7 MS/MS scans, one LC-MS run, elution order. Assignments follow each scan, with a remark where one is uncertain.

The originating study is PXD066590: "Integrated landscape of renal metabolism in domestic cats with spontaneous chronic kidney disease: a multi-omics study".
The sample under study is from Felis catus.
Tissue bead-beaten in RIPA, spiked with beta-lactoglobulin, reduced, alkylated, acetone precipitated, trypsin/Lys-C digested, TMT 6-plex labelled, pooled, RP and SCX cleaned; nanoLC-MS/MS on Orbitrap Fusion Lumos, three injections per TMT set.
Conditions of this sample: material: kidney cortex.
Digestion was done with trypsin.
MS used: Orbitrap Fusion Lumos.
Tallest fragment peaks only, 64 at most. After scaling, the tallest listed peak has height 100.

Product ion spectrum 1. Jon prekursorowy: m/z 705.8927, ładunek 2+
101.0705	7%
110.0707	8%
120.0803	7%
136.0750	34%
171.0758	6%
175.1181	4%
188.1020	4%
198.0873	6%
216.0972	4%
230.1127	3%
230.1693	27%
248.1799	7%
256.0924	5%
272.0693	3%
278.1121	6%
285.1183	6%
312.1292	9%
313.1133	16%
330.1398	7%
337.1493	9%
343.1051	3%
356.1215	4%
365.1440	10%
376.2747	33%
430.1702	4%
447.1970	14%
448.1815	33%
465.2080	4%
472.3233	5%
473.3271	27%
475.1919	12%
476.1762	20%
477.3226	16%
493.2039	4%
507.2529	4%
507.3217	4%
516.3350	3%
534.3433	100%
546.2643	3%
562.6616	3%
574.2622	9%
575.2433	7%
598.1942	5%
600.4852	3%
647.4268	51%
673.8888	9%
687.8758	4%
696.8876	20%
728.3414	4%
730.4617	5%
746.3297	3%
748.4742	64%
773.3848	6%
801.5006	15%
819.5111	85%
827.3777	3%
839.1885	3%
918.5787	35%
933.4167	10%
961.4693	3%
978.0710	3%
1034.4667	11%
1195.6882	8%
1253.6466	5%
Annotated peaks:
376.2747,y1 +K[TMT6plex]
477.3226,y2 +T
534.3433,y3 +G
647.4268,y4 +I
748.4742,y5 +T
819.5111,y6 +A
918.5787,y7 +V
1195.6882,y10 +GGY
216.0972,b2 +QS
330.1398,b4 +GG
493.2039,b5 +Y
516.3350,y3-H2O
730.4617,y5-H2O
801.5006,y6-H2O
198.0873,b2-H2O
256.0924,b3-NH3
312.1292,b4-H2O
313.1133,b4-NH3
475.1919,b5-H2O
476.1762,b5-NH3
574.2622,b6-H2O
575.2433,b6-NH3
101.0705,a1
188.1020,a2
465.2080,a5
696.8876,parent-H2O++
278.1121,int GGY
365.1440,int SGGY
136.0750,imm(Y)
230.1693,cleaved tag
Rank 1: QSGGYVATIGTK[TMT6plex] (very high)
Modified residues: a TMT 6/10/11-plex tag on K12
Explained intensity: 73%
Backbone bonds with an ion: 9 of 11

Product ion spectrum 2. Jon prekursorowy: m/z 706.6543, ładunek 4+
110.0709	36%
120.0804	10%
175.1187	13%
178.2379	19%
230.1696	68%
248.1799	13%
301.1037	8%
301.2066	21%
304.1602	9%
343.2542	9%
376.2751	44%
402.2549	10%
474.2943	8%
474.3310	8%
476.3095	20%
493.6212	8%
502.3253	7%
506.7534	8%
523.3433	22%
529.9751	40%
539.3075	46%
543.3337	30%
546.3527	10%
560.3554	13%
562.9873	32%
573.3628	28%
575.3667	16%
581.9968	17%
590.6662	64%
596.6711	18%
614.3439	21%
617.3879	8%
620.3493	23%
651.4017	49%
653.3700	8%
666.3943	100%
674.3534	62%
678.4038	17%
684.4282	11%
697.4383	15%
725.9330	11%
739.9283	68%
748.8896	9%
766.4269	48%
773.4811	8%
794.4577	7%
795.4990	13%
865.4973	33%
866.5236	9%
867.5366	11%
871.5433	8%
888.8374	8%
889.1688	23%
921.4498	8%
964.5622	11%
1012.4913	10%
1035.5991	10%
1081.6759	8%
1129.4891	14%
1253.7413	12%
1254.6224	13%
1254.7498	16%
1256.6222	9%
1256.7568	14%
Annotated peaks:
376.2751,y1 +K[TMT6plex]
523.3433,y2 +F
651.4017,y4 +GA
766.4269,y5 +D
865.4973,y6 +V
964.5622,y7 +V
1035.5991,y8 +A
301.2066,b1 +[TMT6plex]-A
476.3095,b5++
560.3554,b7++ +PA
666.3943,b9++ +PD
739.9283,b10++ +F
493.6212,b10+++
539.3075,b11+++ +H
562.9873,b12+++ +A
596.6711,b13+++ +T
620.3493,b14+++ +A
653.3700,b15+++ +V
110.0709,imm(H)
120.0804,imm(F)
230.1696,cleaved tag
Rank 1: [TMT6plex]-AHVGK[TMT6plex]PAPDFHATAVVDGAFK[TMT6plex] as its M+1 isotope (very high)
Modified residues: a TMT 6/10/11-plex tag on the N-terminus, a TMT 6/10/11-plex tag on K5 and a TMT 6/10/11-plex tag on K21
Explained intensity: 51%
Backbone bonds with an ion: 14 of 20

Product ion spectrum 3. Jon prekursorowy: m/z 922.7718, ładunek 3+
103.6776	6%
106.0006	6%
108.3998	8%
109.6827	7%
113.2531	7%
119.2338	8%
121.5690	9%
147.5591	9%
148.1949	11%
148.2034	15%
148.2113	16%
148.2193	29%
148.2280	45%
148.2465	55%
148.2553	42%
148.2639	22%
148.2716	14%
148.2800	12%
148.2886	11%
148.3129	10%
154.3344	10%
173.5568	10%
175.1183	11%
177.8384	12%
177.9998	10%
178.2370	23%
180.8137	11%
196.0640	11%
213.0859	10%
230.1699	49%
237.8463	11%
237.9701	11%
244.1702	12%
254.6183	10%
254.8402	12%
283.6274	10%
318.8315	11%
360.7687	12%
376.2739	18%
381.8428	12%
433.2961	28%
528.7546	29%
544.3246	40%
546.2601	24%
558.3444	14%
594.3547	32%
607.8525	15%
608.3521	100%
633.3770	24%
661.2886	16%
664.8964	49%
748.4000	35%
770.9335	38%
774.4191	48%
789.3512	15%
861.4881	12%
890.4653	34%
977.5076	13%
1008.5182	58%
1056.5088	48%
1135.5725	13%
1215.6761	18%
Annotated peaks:
175.1183,y1 +R
546.2601,y5
661.2886,y6 +N[Deamidated]
789.3512,y7 +Q
1056.5088,y10 +PGL
528.7546,y10++
558.3444,b3 +[TMT6plex]-LQS
774.4191,b5 +TD
1008.5182,b7 +FS
230.1699,cleaved tag
Rank 1: [TMT6plex]-LQSTDFSPSGSETGSPGLQN[Deamidated]GEGQR (high)
Modified residues: a TMT 6/10/11-plex tag on the N-terminus and deamidation on N20
Explained intensity: 24%
Backbone bonds with an ion: 8 of 24

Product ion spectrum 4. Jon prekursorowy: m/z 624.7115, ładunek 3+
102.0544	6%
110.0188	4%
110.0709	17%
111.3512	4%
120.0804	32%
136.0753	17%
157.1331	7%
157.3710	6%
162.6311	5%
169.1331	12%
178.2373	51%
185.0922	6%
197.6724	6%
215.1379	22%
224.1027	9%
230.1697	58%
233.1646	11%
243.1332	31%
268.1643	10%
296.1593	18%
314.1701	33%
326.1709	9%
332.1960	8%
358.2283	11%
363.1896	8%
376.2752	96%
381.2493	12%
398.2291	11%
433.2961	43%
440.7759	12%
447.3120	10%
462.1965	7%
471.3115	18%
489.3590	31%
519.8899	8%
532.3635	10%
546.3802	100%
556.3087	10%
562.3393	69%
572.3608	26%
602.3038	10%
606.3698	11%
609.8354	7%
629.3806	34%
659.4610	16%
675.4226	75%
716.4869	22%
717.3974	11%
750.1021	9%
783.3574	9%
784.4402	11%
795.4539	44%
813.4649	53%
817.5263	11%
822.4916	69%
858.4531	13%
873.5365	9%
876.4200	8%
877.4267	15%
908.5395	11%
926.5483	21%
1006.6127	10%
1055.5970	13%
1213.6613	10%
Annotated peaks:
376.2752,y1 +K[TMT6plex]
489.3590,y2 +L
546.3802,y3 +G
659.4610,y4 +L
716.4869,y5 +G
817.5263,y6 +T
358.2283,b1 +[TMT6plex]-Q
471.3115,b2 +I
572.3608,b3 +T
629.3806,b4 +G
813.4649,b6 +PS
926.5483,b7 +L
1055.5970,b8 +E
1213.6613,b10 +TG
795.4539,b6-H2O
908.5395,b7-H2O
102.0544,imm(E)
230.1697,cleaved tag
Rank 1: [TMT6plex]-QITGPSLETGLGLK[TMT6plex] (very high)
Modified residues: a TMT 6/10/11-plex tag on the N-terminus and a TMT 6/10/11-plex tag on K14
Explained intensity: 42%
Backbone bonds with an ion: 12 of 13

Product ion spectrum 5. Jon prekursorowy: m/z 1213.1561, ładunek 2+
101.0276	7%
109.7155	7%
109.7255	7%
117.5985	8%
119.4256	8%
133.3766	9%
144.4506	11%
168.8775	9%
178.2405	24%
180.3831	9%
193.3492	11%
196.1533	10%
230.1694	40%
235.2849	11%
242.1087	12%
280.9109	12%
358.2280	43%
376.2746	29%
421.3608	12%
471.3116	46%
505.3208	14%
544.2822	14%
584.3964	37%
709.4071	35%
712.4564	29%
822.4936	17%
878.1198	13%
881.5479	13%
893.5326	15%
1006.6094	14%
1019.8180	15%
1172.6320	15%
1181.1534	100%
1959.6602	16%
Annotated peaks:
376.2746,y1 +K[TMT6plex]
505.3208,y2 +E
709.4071,y4 +GF
822.4936,y5 +L
893.5326,y6 +A
1006.6094,y7 +L
358.2280,b1 +[TMT6plex]-Q
471.3116,b2 +L
584.3964,b3 +I
712.4564,b4 +Q
230.1694,cleaved tag
Rank 1: [TMT6plex]-QLIQGGM[Oxidation]ADC[Carbamidomethyl]VLALGFEK[TMT6plex] as its M+1 isotope (very high)
Modified residues: a TMT 6/10/11-plex tag on the N-terminus, oxidation on M7, carbamidomethylation on C10 and a TMT 6/10/11-plex tag on K18
Explained intensity: 48%
Backbone bonds with an ion: 10 of 17

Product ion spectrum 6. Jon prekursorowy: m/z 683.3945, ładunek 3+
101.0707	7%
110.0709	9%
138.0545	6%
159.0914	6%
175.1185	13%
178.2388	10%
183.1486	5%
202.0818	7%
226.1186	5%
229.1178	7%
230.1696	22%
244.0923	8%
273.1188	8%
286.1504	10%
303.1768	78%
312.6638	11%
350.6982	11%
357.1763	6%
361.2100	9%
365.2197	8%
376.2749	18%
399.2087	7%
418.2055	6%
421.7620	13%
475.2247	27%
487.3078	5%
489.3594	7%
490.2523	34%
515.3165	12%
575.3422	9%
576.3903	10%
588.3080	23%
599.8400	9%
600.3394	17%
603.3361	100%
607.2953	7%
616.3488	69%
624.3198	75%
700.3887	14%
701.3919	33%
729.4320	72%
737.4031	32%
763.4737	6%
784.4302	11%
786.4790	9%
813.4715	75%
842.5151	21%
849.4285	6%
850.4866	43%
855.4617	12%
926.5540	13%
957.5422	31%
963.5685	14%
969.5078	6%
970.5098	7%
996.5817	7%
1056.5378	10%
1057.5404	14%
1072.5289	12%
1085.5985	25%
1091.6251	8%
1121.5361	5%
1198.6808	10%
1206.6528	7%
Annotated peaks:
175.1185,y1 +R
842.5151,y4 +YFK[TMT6plex]
421.7620,y4++
957.5422,y5 +D
1085.5985,y7 +GA
603.3361,b7++
490.2523,b2-H2O
230.1696,cleaved tag
Rank 1: [TMT6plex]-DYPK[TMT6plex]GADYFK[TMT6plex]R as its M+1 isotope (very low)

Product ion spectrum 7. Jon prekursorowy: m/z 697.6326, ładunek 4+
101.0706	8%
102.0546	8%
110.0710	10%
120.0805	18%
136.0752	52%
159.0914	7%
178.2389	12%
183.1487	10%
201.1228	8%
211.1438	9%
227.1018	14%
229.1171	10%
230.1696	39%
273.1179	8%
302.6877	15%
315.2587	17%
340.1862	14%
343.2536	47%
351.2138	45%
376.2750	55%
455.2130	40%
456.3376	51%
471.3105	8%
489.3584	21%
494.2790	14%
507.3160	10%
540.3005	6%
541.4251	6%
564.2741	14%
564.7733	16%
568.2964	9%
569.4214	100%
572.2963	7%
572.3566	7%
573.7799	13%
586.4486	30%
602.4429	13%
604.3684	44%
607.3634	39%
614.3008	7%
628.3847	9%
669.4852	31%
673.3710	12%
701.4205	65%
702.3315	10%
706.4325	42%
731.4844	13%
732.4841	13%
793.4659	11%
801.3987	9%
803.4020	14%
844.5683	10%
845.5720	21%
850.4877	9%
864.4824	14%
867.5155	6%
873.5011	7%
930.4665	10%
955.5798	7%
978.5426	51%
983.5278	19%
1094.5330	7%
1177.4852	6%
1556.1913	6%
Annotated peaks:
376.2750,y1 +K[TMT6plex]
507.3160,y2 +M
604.3684,y3 +P
302.6877,y3++
701.4205,y4 +P
351.2138,y4++
864.4824,y5 +Y
494.2790,b2 +[TMT6plex]-TY
607.3634,b3 +L
706.4325,b4 +V
793.4659,b5 +S
850.4877,b6 +G
978.5426,b7 +Q
273.1179,int SGQ
340.1862,int PLE
455.2130,int PLED
568.2964,int PLEDI
101.0706,imm(Q)
102.0546,imm(E)
136.0752,imm(Y)
230.1696,cleaved tag
Rank 1: [TMT6plex]-TYLVSGQPLEDIITYYPPMK[TMT6plex] as its M+1 isotope (very high)
Modified residues: a TMT 6/10/11-plex tag on the N-terminus and a TMT 6/10/11-plex tag on K20
Explained intensity: 47%
Backbone bonds with an ion: 11 of 19